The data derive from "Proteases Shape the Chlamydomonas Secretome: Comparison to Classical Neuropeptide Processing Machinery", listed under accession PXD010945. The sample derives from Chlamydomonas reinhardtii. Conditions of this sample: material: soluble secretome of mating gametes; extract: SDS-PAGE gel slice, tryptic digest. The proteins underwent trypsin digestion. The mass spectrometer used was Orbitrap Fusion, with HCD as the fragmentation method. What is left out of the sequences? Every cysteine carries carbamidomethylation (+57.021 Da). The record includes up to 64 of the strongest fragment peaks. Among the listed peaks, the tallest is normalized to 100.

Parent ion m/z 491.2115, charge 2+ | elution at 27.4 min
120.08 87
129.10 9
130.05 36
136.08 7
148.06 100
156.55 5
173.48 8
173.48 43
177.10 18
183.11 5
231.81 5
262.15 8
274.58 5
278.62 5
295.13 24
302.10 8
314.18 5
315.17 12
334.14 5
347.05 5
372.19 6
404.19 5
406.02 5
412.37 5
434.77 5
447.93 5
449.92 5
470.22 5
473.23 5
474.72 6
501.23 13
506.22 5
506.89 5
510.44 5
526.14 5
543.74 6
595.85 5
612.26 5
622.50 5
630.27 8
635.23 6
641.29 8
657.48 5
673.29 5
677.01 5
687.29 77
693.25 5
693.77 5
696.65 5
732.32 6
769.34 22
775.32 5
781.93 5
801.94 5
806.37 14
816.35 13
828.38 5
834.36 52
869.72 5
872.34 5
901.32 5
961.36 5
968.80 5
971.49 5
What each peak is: {"148.06": "y(1) +E", "295.13": "y(2) +F", "315.17": "b(3) +KAD", "372.19": "b(4) +G", "501.23": "b(5) +E", "630.27": "b(6) +E", "687.29": "b(7) +G", "834.36": "b(8) +F", "130.05": "y(1)-H2O", "334.14": "y(3)-H2O", "183.11": "b(2)-NH3", "612.26": "b(6)-H2O", "816.35": "b(8)-H2O", "473.23": "a(5)", "806.37": "a(8)", "302.10": "int. DGE", "120.08": "imm F"}
Putative peptide: KADGEEGFE
Reliability: 0.99
PTMs: none
Calculated monoisotopic mass: 980.4087 Da
Cleavages seen: 6 of 8
Neutral mass: 980.408 Da
Order taken from the database: K1-D3